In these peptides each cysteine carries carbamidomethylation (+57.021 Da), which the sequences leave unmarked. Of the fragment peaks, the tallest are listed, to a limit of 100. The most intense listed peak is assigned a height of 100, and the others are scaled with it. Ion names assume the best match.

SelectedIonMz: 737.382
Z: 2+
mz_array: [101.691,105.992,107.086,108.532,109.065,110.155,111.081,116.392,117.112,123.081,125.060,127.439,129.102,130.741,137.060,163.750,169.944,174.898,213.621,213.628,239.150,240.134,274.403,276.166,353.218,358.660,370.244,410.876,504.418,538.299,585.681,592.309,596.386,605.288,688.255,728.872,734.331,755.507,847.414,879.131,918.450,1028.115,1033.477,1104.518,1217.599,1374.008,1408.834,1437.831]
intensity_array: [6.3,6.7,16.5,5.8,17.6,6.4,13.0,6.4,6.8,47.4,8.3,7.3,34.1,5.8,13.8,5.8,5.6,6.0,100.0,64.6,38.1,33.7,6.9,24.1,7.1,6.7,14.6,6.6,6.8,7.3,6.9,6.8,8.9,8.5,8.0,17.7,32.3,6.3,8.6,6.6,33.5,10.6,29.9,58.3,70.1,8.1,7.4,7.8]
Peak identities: 276.17 -> y2; 605.29 -> y5; 734.33 -> y6; 847.41 -> y7; 918.45 -> y8; 1033.48 -> y9; 1104.52 -> y10; 1217.60 -> y11; 370.24 -> b3; 358.66 -> y6-H2O 2+; 239.15 -> b2-H2O; 240.13 -> b2-NH3; 353.22 -> b3-NH3; 538.30 -> b5-H2O; 728.87 -> p-NH3 2+
Sequence: QKIADAIEEAETR, probability 99%
Modifications: none
Theoretical neutral mass: 1472.7471 Da
Explained intensity: 45%
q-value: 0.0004
Protein: ATP synthase subunit b (atpF, P27181)
Organism: Synechocystis sp.
Precursor neutral mass: 1472.749 Da
Stretches of unproven order: Q1-K2, E9-E11, T12-R13

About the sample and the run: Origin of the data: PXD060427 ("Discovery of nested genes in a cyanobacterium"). Organism of origin: Synechocystis sp. PCC 6803. Sample conditions: strain: PCC 6803; material: cells; genotype: wild type with plasmid pVZ322S expressing Chr1_116115-3xFLAG; treatment: bait: Chr1_116115-3xFLAG; time: 24 h after rhamnose induction; medium: CD medium (high-density cultivation); extract: anti-FLAG co-immunoprecipitation eluate. Proteolysis was carried out with trypsin. Which instrument? Q Exactive HF. Peaks come from MaxQuant's processed lists, in which most multiply charged fragments are given as 1+.